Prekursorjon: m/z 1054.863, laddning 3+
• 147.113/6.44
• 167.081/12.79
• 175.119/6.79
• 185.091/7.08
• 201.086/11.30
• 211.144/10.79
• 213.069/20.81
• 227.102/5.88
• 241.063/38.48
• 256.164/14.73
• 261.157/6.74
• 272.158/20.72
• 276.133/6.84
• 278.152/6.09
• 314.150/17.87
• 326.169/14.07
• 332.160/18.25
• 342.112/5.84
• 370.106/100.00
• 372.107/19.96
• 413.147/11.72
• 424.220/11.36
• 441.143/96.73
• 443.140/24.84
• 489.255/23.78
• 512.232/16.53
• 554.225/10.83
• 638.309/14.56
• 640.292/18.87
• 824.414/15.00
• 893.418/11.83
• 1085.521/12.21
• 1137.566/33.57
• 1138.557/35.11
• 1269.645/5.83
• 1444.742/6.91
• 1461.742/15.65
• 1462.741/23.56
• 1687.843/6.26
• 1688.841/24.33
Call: SALVGAPLDADVNEEGVQQALNFALSEYNK, probability 0.90
PTMs: none
Bonds covered: 8 of 29
Protein: Cystatin C (CST3, D5MTH1)
Protein positions: 34-63
Neutral mass: 3161.567 Da
Residues the ladder does not order: S1-L3, V4-Q19, A20-L21, N22-F23, A24-L25, S26-E27
Annotated peaks:
b3	272.158
y5	640.292
y7	824.414
y9	1085.521
y3	424.220
y2	261.157
y1	147.113
y11	1269.645

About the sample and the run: organism=Felis catus. Resource study building a PeptideAtlas of the domestic cat proteome from immortalized feline cell lines, several tissues and serum using DDA proteomics. Tissues come from a single healthy cat, acquired as technical replicate runs; the aim is identification coverage, not comparison between groups. Tissue homogenized in 8 M urea, reduced (TCEP), alkylated (iodoacetamide), trypsin digested, C18 cleaned; nanoLC DDA on Q Exactive HF, mostly 4 h gradients, three replicate runs per tissue. Digestion: trypsin. Tandem mass spectra were obtained on Q Exactive HF by means of HCD fragmentation.